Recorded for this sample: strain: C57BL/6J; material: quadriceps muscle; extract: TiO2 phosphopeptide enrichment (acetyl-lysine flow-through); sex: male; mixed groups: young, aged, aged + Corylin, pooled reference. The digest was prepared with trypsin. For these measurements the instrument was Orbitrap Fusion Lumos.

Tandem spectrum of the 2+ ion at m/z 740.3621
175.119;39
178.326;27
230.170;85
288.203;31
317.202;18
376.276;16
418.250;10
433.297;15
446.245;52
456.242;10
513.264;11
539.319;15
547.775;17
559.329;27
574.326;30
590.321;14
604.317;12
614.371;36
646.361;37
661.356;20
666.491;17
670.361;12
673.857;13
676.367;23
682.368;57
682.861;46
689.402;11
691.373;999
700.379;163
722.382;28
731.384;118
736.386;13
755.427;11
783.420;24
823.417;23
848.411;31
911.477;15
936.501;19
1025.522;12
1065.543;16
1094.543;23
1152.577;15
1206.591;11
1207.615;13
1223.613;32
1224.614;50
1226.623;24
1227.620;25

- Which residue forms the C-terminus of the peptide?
  R (arginine).

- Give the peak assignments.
  y1+ (175.119), y2+ (288.203), b1+ (317.202), b2+ (446.245), b3+ (559.329), b4+ (646.361), b5+ (783.420), b6+ (911.477), b6++ (456.242), b7+ (1025.522), b7++ (513.264), y6-H3PO4+ (736.386), y7-H3PO4+ (823.417), y8-H3PO4+ (936.501), y9-H3PO4+ (1065.543), b8-H3PO4+ (1094.543), b8-H3PO4++ (547.775), b9-H3PO4++ (604.317), a2+ (418.250), a5+ (755.427), parent-H3PO4++ (691.373), cleaved tag (230.170)

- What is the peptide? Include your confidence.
  (+229.16)-SELSHQNS(+79.97)LR
Chance of being right: 99%

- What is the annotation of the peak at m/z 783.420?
  The m/z 783.420 peak is b5+, meaning the first 5 residues (SELSH), charge 1+.